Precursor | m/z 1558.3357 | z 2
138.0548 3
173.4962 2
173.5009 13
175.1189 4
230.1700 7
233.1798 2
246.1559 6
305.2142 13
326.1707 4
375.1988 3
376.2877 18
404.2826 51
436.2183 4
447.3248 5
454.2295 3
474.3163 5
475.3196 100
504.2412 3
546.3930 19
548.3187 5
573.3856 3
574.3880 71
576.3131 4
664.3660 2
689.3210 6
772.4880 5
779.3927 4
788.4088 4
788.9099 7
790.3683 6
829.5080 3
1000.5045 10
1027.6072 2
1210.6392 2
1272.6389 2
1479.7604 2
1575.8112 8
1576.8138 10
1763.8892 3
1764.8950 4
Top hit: (tmtpro)-VAVPTGPTPLDSTPPGGGPLPLTGQEEAR
Certainty: 99%
Modifications: a TMTpro tag on the N-terminus
Molecular formula: C131[13C]7H224N34[15N]2O45
Precursor error: +1.5 ppm
From protein: Ubiquitin carboxyl-terminal hydrolase 19 (Usp19, Q6J1Y9)
Residues: 434-462
Organism: Rattus norvegicus
Peak assignments: [(175.12, "y1"), (246.16, "y2"), (375.20, "y3"), (504.24, "y4"), (689.32, "y6"), (790.37, "y7"), (1000.50, "y9"), (1210.64, "y11"), (1575.81, "y16"), (788.41, "y16(2+)"), (1763.89, "y18"), (404.28, "b1"), (475.32, "b2"), (574.39, "b3"), (772.49, "b5"), (829.51, "b6"), (1027.61, "b8"), (376.29, "a1"), (447.32, "a2"), (546.39, "a3"), (326.17, "PLD internal"), (454.23, "PTGPT internal"), (305.21, "cleaved tag"), (788.91, "y16(2+) isotope"), (1576.81, "y16 isotope"), (1764.90, "y18 isotope")]

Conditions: The sample comes from Rattus norvegicus. The proteins had been digested by trypsin. The peptide ions were fragmented by HCD; the mass spectrometer was Orbitrap Fusion.